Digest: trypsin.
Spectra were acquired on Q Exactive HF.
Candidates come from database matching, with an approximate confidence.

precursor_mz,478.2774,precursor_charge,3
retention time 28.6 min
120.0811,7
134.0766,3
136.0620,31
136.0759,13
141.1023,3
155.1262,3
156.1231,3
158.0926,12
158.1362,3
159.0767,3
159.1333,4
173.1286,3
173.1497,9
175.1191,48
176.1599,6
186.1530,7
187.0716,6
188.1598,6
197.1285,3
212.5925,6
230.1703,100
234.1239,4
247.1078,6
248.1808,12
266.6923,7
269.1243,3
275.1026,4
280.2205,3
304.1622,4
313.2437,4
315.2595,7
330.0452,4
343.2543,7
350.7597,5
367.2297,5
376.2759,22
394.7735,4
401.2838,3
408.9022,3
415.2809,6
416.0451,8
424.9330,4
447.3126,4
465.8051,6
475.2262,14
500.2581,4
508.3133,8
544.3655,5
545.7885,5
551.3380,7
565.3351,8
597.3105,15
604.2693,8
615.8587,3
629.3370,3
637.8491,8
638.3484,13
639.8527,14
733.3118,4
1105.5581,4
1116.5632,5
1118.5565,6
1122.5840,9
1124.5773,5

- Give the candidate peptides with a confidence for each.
  [+229.1629]-LK[+229.1629]EEGNER
How sure: near certain
Lower-ranked matches: none

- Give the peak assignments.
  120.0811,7 ?
134.0766,3 ?
136.0620,31 ?
136.0759,13 ?
141.1023,3 ?
155.1262,3 ?
156.1231,3 ?
158.0926,12 y1-NH3
158.1362,3 ?
159.0767,3 ?
159.1333,4 ?
173.1286,3 ?
173.1497,9 ?
175.1191,48 y1
176.1599,6 ?
186.1530,7 ?
187.0716,6 ?
188.1598,6 ?
197.1285,3 ?
212.5925,6 ?
230.1703,100 cleaved tag
234.1239,4 ?
247.1078,6 ?
248.1808,12 ?
266.6923,7 ?
269.1243,3 ?
275.1026,4 ?
280.2205,3 ?
304.1622,4 y2
313.2437,4 ?
315.2595,7 a1
330.0452,4 ?
343.2543,7 b1
350.7597,5 b2++
367.2297,5 ?
376.2759,22 ?
394.7735,4 ?
401.2838,3 ?
408.9022,3 ?
415.2809,6 b3++
416.0451,8 ?
424.9330,4 ?
447.3126,4 ?
465.8051,6 ?
475.2262,14 y4
500.2581,4 ?
508.3133,8 b5++
544.3655,5 ?
545.7885,5 y7++
551.3380,7 ?
565.3351,8 b6++
597.3105,15 ?
604.2693,8 y5
615.8587,3 ?
629.3370,3 ?
637.8491,8 ?
638.3484,13 ?
639.8527,14 ?
733.3118,4 y6
1105.5581,4 ?
1116.5632,5 ?
1118.5565,6 ?
1122.5840,9 ?
1124.5773,5 ?

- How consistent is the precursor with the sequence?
  Calc. m/z 478.2769, error +1.1 ppm.

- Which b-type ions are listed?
  b1, b2, b3, b5 and b6.

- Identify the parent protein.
  Tetratricopeptide repeat protein 1 (Ttc1, Q91Z38), residues 119 to 126.